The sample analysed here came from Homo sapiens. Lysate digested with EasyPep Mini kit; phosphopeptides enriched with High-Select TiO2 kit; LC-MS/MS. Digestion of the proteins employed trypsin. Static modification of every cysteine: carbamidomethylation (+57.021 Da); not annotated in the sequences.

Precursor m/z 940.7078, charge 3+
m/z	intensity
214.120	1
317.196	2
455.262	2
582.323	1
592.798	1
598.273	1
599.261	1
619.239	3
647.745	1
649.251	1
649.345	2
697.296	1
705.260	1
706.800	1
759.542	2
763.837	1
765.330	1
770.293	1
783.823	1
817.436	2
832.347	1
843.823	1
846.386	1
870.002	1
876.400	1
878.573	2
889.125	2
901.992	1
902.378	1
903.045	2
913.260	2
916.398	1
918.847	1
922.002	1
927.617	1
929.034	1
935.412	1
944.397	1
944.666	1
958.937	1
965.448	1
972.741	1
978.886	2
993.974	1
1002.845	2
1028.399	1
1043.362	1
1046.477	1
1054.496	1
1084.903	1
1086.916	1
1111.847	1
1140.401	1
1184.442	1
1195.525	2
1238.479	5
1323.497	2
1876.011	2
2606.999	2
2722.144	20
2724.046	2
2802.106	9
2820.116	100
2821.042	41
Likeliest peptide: AAAAGLGHPAS(ph)PGGSEDGPPGS(ph)EEEDAAR, 90%
Modifications: phosphorylation on S11 and phosphorylation on S22; Formula: C108H168N34O51P2; Monoisotopic mass: 2819.1073 Da; Explained intensity: 49%; Bonds covered: 13 of 28; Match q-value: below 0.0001; Source protein: AT-rich interactive domain-containing protein 3A (ARID3A, Q99856); Organism: Homo sapiens; Measured neutral mass: 2819.102 Da
Assigned peaks: 317.196 (y3+); 1043.362 (y9+); 1140.401 (y10+); 619.239 (y11++); 647.745 (y12++); 705.260 (y13++); 918.847 (y18++); 2606.999 (y26+); 214.120 (b3+); 455.262 (b6+); 649.345 (b8+); 817.436 (b10+); 1195.525 (b14+); 598.273 (b14++); 1323.497 (b28++); 592.798 (b15-H3PO4++); 697.296 (b16-H2O++); 2820.116 (prec+)